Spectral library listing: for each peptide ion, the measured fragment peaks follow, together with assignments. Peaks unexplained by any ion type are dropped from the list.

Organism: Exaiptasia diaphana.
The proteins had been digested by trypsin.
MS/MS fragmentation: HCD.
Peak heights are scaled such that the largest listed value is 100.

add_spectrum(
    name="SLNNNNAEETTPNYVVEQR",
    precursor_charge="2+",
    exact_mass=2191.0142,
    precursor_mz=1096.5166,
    peaks=[(158.093,3,"y1-NH3+"),(173.129,12,"a2+"),(175.119,17,"y1+"),(186.087,4,"int. NA"),(201.123,7,"b2+"),(212.103,3,"int. PN"),(229.093,15,"int. NN"),(285.166,2,"y2-H2O+"),(286.151,5,"y2-NH3+"),(297.155,2,"b3-H2O+"),(300.129,3,"int. NNA"),(303.177,39,"y2+"),(315.165,3,"b3+"),(343.136,8,"int. NNN"),(375.167,6,"int. PNY"),(411.198,2,"b4-H2O+"),(412.183,2,"b4-NH3+"),(414.173,2,"int. NNNA"),(414.209,2,"y3-H2O+"),(415.194,2,"y3-NH3+"),(429.210,4,"b4+"),(432.220,24,"y3+"),(457.179,3,"int. NNNN"),(474.235,5,"int. PNYV"),(514.263,2,"y4-NH3+"),(525.243,3,"b5-H2O+"),(526.225,5,"b5-NH3+"),(531.289,31,"y4+"),(543.251,4,"b5+"),(573.303,4,"int. PNYVV"),(630.357,19,"y5+"),(640.272,6,"b6-NH3+"),(657.296,2,"b6+"),(702.345,2,"int. PNYVVE"),(711.305,7,"b7-NH3+"),(728.333,3,"b7+"),(793.421,9,"y6+"),(907.465,5,"y7+"),(987.492,6,"y8-NH3+"),(1004.516,100,"y8+"),(1105.565,26,"y9+"),(1189.587,2,"y10-NH3+"),(1206.612,34,"y10+"),(1317.639,5,"y11-H2O+"),(1335.654,28,"y11+"),(1446.690,5,"y12-H2O+"),(1447.685,6,"y12-H2O+ iso1"),(1464.696,27,"y12+"),(1535.734,16,"y13+"),(1632.748,3,"y14-NH3+"),(1649.780,8,"y14+"),(1763.812,3,"y15+")]
)
Reliability: 99%